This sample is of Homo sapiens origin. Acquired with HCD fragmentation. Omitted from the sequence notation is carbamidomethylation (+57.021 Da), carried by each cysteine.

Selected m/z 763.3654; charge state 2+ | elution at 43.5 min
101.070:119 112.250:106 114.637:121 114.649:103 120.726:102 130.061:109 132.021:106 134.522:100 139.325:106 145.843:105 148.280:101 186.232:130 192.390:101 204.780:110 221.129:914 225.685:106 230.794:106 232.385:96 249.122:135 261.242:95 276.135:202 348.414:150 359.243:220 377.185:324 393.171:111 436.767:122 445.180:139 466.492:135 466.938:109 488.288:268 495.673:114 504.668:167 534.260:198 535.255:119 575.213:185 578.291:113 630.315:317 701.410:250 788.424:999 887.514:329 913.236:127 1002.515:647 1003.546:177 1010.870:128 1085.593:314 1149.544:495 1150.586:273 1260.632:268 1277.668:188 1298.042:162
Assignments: {"359.243": "y3", "488.288": "y4", "788.424": "y7", "1002.515": "y9", "1149.544": "y10", "249.122": "b2", "377.185": "b3", "630.315": "y11-H2O^2", "221.129": "a2", "276.135": "int. FQ", "101.070": "Q immonium"}
Possible identities:
1. TFQM(+15.99)DVSNVEAIR (98%)
Modified residues: oxidation on M4
Monoisotopic mass: 1524.7242 Da
Precursor error: -5.2 ppm
Intensity explained: 45%
Bond coverage: 6 of 12
Protein: Synemin (SYNM, O15061)
Organism: Homo sapiens